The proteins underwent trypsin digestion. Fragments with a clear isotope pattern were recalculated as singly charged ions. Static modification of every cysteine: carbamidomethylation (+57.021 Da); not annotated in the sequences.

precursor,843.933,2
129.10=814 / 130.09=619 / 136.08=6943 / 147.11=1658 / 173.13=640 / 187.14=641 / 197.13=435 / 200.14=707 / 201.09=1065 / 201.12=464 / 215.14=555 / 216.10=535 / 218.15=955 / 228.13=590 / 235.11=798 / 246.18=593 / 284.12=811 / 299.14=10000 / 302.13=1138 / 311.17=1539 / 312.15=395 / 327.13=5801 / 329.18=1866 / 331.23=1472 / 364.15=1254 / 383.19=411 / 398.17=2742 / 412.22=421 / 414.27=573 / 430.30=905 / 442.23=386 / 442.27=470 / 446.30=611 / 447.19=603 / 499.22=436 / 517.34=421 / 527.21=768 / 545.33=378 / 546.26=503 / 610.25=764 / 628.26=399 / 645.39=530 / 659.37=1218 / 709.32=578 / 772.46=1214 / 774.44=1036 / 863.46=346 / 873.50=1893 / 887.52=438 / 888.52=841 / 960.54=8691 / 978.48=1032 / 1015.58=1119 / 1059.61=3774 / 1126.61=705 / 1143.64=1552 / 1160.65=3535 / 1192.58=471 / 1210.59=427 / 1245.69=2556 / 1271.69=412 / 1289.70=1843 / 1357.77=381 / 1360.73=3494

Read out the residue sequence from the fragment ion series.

Precursor: m/z 843.933; charge: 2+; neutral mass: 1685.851 Da.

Stepping through the y ions from the C-terminus, beginning from water plus a proton (19.018):
y1 147.11: +128.09 = K
y2 218.15: +71.04 = A
y3 331.23: +113.08 = L/I
y4 430.30: +99.07 = V
y5 545.33: +115.03 = D
y6 659.37: +114.04 = N
y7 772.46: +113.09 = L/I
y8 873.50: +101.04 = T
y9 960.54: +87.04 = S
y10 1059.61: +99.07 = V
y11 1160.65: +101.04 = T
y12 1289.70: +129.05 = E
y13 1360.73: +71.03 = A
The gap from the last y ion to the whole peptide (MH+) is 326.13, which corresponds to maybe Y + Y

We read the b series from the N-terminus, starting from a proton (1.007):
b2 327.13: +326.12 = maybe Y + Y
b3 398.17: +71.04 = A
b4 527.21: +129.04 = E
b5 628.26: +101.05 = T

Reading, N- to C-terminus: [326.12 Da]AETVSTLNDVLAK (unresolved stretches are given as masses). Read L as L or I.

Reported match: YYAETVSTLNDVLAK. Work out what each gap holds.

YY weighs 326.127, for the gap of 326.12.
The peptide's calculated mass is 1685.851 Da.

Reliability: 99%
Assigned peaks: 129.10: y1-H2O | 130.09: y1-NH3 | 136.08: Y immonium | 147.11: y1 | 187.14: internal TL-CO | 197.13: internal TL-H2O | 200.14: y2-H2O | 201.09: internal AE | 201.12: y2-NH3 | 215.14: internal TL | 218.15: y2 | 228.13: internal LN | 235.11: internal YA | 284.12: internal AET-H2O | 299.14: a2 | 302.13: internal AET | 311.17: internal TLN-H2O | 327.13: b2 | 329.18: internal TLN | 331.23: y3 | 364.15: internal YAE | 398.17: b3 | 430.30: y4 | 442.23: internal LNDV | 499.22: a4 | 527.21: b4 | 545.33: y5 | 610.25: b5-H2O | 628.26: b5 | 659.37: y6 | 709.32: b6-H2O | 772.46: y7 | 873.50: y8 | 960.54: y9 | 1059.61: y10 | 1160.65: y11 | 1271.69: y12-H2O | 1289.70: y12 | 1360.73: y13